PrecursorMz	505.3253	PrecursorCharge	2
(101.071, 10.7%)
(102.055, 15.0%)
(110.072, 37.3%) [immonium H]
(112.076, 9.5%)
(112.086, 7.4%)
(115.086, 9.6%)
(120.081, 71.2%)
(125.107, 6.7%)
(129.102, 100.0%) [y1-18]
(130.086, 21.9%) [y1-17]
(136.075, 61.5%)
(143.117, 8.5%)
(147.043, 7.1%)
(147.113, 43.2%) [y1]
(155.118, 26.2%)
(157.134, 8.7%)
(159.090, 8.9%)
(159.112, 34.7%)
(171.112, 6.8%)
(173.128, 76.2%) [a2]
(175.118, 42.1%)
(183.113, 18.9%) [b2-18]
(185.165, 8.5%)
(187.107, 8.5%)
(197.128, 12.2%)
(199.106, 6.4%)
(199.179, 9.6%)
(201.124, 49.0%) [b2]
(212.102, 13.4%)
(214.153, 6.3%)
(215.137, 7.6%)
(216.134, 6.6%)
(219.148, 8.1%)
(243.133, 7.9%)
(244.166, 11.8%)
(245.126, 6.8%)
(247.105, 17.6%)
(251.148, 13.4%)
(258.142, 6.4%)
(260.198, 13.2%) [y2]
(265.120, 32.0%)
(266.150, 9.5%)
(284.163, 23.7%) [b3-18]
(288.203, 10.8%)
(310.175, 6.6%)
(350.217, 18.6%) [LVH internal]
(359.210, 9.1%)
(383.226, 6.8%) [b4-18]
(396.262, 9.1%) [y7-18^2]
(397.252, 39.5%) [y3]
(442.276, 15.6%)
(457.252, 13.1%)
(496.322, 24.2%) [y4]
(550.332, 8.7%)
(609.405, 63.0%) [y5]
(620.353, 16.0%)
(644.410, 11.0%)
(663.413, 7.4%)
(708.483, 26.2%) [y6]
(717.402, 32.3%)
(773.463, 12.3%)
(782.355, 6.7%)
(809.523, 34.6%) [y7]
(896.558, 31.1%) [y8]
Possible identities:
- LSTVLVHLK (confidence 0.99)
Molecular formula: C47H84N12O12
Monoisotopic mass: 1008.6332 Da
Precursor mass error: +2.9 ppm
Matched intensity: 48%
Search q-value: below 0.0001
Precursor neutral mass: 1008.636 Da
Residues whose order the peaks leave open: none

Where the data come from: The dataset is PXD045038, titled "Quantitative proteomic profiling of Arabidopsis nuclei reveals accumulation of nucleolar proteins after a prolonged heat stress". The sample material stems from Arabidopsis thaliana. Experimental condition: strain: Col-0; material: seedling nuclei; time: 15-day-old seedlings; medium: MS medium with 1% sucrose; extract: nuclear protein extract. The enzyme used for digestion was trypsin. Acquisition instrument: Q Exactive Plus.